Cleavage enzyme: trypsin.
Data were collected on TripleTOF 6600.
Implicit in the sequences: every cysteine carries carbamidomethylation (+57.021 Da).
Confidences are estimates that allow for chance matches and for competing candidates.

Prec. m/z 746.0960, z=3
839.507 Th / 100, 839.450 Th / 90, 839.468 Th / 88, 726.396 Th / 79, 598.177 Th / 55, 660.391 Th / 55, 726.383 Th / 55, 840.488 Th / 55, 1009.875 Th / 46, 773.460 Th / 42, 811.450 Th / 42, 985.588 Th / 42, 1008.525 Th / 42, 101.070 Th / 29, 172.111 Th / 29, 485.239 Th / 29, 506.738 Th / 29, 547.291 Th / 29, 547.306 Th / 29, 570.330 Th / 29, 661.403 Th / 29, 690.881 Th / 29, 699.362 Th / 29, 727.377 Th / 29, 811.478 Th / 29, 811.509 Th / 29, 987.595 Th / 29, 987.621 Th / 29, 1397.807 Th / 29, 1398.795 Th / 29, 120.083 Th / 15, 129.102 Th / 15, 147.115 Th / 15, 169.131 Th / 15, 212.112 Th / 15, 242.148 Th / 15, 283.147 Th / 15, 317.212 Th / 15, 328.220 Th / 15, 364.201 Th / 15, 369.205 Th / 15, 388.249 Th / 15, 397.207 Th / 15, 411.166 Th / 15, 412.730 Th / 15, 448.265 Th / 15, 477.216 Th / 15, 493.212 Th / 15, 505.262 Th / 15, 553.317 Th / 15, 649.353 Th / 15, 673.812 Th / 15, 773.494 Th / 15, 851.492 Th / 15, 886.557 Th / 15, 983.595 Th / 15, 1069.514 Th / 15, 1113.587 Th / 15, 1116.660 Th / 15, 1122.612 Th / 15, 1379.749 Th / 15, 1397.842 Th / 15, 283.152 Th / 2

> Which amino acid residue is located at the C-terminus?
Lysine, written K.

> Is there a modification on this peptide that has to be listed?
The answer is no.

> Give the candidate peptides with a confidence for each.
DRVNIQLPGQQTLLITEVAK (firm)

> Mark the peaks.
b7 at 839.468 | y6 at 660.391 | b6 at 726.383 | y7 at 773.460 | y15-NH3^2+ at 811.450 | immonium Q at 101.070 | b4 at 485.239 | y5 at 547.306 | y6 isotope at 661.403 | y13-NH3^2+ at 690.881 | b6 isotope at 727.377 | a7 at 811.478 | y9 at 987.621 | y13 at 1397.807 | y13 isotope at 1398.795 | y1-H2O at 129.102 | y1 at 147.115 | y3 at 317.212 | internal TLL at 328.220 | y8 at 886.557 | y13-H2O at 1379.749